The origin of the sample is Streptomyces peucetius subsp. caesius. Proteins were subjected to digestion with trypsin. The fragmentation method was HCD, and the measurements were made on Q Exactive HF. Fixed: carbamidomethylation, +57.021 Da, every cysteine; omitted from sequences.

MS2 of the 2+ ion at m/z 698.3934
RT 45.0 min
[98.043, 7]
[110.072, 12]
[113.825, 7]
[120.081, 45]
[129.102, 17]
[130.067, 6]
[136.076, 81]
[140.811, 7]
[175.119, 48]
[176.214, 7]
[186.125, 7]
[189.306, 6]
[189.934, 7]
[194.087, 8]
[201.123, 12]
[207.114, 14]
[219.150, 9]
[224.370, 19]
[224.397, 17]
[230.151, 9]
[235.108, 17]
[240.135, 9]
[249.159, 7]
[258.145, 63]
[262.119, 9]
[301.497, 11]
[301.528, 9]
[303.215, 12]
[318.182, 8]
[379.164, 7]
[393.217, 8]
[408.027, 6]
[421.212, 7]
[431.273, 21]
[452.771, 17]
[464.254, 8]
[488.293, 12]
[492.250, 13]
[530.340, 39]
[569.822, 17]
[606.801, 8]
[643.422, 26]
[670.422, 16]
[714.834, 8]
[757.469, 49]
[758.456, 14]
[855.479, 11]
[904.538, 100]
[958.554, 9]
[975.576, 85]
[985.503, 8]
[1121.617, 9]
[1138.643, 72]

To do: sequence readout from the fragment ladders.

A neutral mass of 1394.772 Da follows from the precursor at m/z 698.3934 with charge 2+.

We read the y series from the C-terminus, starting from water plus a proton (19.018):
y1 175.119: +156.101 = R
y2 303.215: +128.096 = K
y3 431.273: +128.058 = Q
y4 530.340: +99.067 = V
y5 643.422: +113.082 = L/I
y6 757.469: +114.047 = N
y7 904.538: +147.069 = F
y8 975.576: +71.038 = A
y9 1138.643: +163.067 = Y
MH+ exceeds the last y ion by 257.14, corresponding to a gap that may be E + K, or R + T (this step gives no order)

b ions, from the N-terminus, starting at a proton (1.007):
b ion 258.145: +257.138 = a gap that may be E + K, or R + T (this step gives no order)
b ion 421.212: +163.067 = Y
b ion 492.250: +71.038 = A

From these steps alone: (257.138 Da)YAFNLVQKR. I and L are not distinguished.

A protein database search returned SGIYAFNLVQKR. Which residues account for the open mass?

257.138: SGI, 257.138 by calculation
The peptide's calculated mass is 1394.767 Da.

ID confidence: 99%
Fragment ions: 120.081 -> imm. F, 136.076 -> imm. Y, 175.119 -> y(1), 207.114 -> internal-YA-CO, 230.151 -> a(3), 235.108 -> internal-YA, 240.135 -> b(3)-H2O, 258.145 -> b(3), 262.119 -> internal-FN, 303.215 -> y(2), 393.217 -> a(4), 421.212 -> b(4), 431.273 -> y(3), 452.771 -> y(7)++, 464.254 -> a(5), 488.293 -> y(8)++, 492.250 -> b(5), 530.340 -> y(4), 569.822 -> y(9)++, 643.422 -> y(5), 757.469 -> y(6), 904.538 -> y(7), 958.554 -> y(8)-NH3, 975.576 -> y(8), 1121.617 -> y(9)-NH3, 1138.643 -> y(9)